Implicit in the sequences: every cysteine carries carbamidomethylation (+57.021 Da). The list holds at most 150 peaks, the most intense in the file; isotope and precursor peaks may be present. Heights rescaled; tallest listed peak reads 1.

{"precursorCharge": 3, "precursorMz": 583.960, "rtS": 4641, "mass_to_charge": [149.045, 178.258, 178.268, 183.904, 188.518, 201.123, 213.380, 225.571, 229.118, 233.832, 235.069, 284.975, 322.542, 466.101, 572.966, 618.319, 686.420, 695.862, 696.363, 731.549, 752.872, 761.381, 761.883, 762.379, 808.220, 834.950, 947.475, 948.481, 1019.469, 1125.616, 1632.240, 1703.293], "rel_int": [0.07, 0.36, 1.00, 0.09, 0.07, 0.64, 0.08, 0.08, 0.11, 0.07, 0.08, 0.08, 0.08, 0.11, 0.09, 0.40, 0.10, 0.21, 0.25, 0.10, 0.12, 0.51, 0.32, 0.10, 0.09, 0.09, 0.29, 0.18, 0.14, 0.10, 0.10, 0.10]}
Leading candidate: DLMSDLKSEISGDLAR
Conf.: high
Mods: none | Chemical formula: C72H124N20O28S | Backbone bonds with an ion: 5 of 15 | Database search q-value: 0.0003 | From protein: Annexin (ANXA6, A0A2I3LXD9)
Peak annotations:
618.319 → y6
947.475 → y9 +SEI
695.862 → y13(2+)
761.381 → y14(2+) +M
229.118 → b2 +DL
1019.469 → b9
201.123 → a2
696.363 → y13(2+) M+1
761.883 → y14(2+) M+1
762.379 → y14(2+) M+2
948.481 → y9 M+1

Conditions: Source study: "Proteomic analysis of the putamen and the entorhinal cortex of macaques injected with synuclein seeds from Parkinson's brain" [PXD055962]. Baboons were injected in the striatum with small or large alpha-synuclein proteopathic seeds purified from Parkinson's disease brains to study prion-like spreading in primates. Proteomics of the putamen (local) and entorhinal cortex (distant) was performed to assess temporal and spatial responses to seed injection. Recorded for this sample: organism: Papio (baboon). Protein cleavage by trypsin. These are HCD spectra acquired on Orbitrap Fusion Lumos.